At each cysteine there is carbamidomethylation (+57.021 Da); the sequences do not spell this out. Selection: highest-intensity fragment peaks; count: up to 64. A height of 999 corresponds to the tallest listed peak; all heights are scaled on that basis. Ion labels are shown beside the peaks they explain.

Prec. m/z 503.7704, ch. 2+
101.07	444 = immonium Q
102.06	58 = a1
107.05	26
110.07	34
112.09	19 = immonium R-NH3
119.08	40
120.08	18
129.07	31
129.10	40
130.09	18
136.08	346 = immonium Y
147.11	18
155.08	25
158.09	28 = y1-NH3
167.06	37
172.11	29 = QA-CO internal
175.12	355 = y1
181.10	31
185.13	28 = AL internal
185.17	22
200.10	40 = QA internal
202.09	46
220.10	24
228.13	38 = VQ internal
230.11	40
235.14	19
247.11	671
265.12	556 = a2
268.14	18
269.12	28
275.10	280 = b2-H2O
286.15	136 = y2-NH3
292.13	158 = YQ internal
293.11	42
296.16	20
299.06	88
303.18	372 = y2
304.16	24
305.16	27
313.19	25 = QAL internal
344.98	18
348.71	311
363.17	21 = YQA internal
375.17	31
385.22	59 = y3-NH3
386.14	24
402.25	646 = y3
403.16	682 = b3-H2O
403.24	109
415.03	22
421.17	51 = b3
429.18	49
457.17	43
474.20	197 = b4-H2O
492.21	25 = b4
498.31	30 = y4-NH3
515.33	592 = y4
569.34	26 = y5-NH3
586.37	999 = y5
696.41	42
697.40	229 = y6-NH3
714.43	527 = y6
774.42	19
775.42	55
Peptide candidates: {"EYQALVQR": 0.99}
Precursor mass error: +1.9 ppm
Bonds covered: 6 of 7
Protein match: Mitogen-activated protein kinase kinase kinase 6 (MAP3K6, O95382)
Taxon: Homo sapiens
Order taken from the database: E1-Y2

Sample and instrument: Sample from Homo sapiens. Sample details: tag: FLAG. Proteins were cut into peptides with trypsin. For these spectra the fragmentation method was HCD.